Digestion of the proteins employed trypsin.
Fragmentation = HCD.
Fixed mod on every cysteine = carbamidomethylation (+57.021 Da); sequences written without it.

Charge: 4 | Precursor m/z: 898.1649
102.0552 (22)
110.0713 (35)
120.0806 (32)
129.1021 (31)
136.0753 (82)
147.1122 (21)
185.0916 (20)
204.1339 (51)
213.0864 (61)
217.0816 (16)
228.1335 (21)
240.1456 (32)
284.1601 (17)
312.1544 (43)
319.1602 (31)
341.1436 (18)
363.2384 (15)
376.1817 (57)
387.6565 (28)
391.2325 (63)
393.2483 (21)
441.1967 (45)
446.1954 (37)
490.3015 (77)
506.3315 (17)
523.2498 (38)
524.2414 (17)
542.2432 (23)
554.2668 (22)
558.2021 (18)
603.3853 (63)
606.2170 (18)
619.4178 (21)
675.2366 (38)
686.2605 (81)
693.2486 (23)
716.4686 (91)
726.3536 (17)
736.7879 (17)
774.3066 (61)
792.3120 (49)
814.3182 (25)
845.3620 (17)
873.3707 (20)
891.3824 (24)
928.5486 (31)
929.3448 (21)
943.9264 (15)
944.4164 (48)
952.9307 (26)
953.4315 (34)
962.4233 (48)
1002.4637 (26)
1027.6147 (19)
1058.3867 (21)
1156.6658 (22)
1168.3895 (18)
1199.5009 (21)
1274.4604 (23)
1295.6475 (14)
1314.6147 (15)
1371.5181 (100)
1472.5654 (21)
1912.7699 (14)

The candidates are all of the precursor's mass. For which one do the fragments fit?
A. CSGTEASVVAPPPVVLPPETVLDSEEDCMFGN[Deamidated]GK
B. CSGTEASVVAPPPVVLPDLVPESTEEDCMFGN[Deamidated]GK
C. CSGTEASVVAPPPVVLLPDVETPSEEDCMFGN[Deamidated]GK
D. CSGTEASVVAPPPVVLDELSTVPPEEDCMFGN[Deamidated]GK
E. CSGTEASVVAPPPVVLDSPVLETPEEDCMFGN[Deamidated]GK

The answer is C.

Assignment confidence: 0.99
Identified fragments: y12 at 1371.5181 | y12²⁺ at 686.2605 | internal-PPPVV at 490.3015 | internal-PPPVVL at 603.3853 | internal-PPPV at 391.2325 | internal-PD at 213.0864 | b8-H2O at 774.3066 | y4 at 376.1817 | y2 at 204.1339 | b8 at 792.3120 | b10-H2O at 944.4164 | b10 at 962.4233 | internal-PDVE at 441.1967 | internal-PDV at 312.1544 | y5 at 523.2498 | b7-H2O at 675.2366 | Imm-F at 120.0806 | y1-H2O at 129.1021 | y3 at 319.1602 | y7 at 814.3182 | b9 at 891.3824 | internal-PDVET at 542.2432 | y11 at 1274.4604 | b7 at 693.2486 | Imm-E at 102.0552 | y13 at 1472.5654 | y1 at 147.1122 | y8 at 929.3448 | internal-PPVVLL at 619.4178 | y9 at 1058.3867 | internal-PPVV at 393.2483 | internal-PS at 185.0916 | b9-H2O at 873.3707 | internal-PSEED at 558.2021 | b6 at 606.2170 | y13²⁺ at 736.7879 | internal-PPVVL at 506.3315 | internal-SE at 217.0816 | y24²⁺ at 1314.6147 | y17 at 1912.7699